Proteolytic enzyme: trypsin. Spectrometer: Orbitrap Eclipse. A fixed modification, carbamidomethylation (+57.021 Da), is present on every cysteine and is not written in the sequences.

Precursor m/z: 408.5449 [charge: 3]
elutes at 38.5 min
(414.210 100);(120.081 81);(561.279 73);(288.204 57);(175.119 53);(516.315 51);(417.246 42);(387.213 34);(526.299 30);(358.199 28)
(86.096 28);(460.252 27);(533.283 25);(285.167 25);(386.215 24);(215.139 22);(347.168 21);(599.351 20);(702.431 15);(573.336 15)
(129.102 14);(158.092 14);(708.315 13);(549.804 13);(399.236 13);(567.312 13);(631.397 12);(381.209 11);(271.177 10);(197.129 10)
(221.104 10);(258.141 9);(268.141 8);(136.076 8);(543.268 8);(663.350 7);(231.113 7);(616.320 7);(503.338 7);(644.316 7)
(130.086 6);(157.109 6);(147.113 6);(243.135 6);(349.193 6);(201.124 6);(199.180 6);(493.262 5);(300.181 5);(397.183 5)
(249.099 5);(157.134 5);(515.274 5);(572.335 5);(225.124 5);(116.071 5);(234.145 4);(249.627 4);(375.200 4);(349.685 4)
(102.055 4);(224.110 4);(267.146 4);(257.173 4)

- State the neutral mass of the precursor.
  By the relation M = (m/z − 1.00728) × 3, M is 1222.613 Da.

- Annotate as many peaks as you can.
  imm L/I at 86.096; imm E at 102.055; imm F at 120.081; y1-H2O at 157.109; y1-NH3 at 158.092; y1 at 175.119; internal EL-CO at 215.139; internal EL-H2O at 225.124; internal EL at 243.135; a2 at 257.173; b2-NH3 at 268.141; y2-NH3 at 271.177; b2 at 285.167; y2 at 288.204; a3 at 386.215; precursor-CH4SO^3 at 387.213; b3-NH3 at 397.183; y3-H2O at 399.236; b3 at 414.210; y3 at 417.246; y4 at 516.315; a4 at 533.283; b4-H2O at 543.268; b4 at 561.279; y5-CH4SO at 599.351; b5-CH4SO at 644.316; y5 at 663.350; b5 at 708.315

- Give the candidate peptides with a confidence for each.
  RQEFM[Oxidation]VELR (prob. 99%)

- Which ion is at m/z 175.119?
  What appears at m/z 175.119 is y1, namely the last residue (R), charge 1+.

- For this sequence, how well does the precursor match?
  Calculation gives m/z 408.5449, hence an error of 0.0 ppm.